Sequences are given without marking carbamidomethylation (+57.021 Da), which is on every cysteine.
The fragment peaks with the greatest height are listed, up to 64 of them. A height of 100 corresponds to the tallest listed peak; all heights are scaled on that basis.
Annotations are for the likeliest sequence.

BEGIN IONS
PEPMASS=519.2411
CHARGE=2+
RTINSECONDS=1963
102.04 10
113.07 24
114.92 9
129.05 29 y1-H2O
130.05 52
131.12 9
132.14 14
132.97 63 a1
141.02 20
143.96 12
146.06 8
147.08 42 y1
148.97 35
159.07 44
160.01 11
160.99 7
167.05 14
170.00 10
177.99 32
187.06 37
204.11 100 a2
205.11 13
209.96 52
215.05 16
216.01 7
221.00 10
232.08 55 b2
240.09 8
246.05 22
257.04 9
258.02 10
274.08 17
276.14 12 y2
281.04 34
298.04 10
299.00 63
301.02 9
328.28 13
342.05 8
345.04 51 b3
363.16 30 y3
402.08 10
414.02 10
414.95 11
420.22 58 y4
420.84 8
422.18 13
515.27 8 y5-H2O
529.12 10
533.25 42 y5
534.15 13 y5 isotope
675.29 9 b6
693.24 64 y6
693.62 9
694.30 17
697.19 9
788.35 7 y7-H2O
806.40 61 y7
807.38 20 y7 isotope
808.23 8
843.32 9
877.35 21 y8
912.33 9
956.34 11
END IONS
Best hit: CALCIGSEK
Match probability: 99%
Elemental formula: C41H72N12O15S2
Mass error: -0.5 ppm
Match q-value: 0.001
Measured neutral mass: 1036.468 Da
Order taken from the database: none

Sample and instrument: Peptides were produced with trypsin as the protease. Fragmentation technique: HCD. MS2 resolution: low (0.5 m/z tolerance).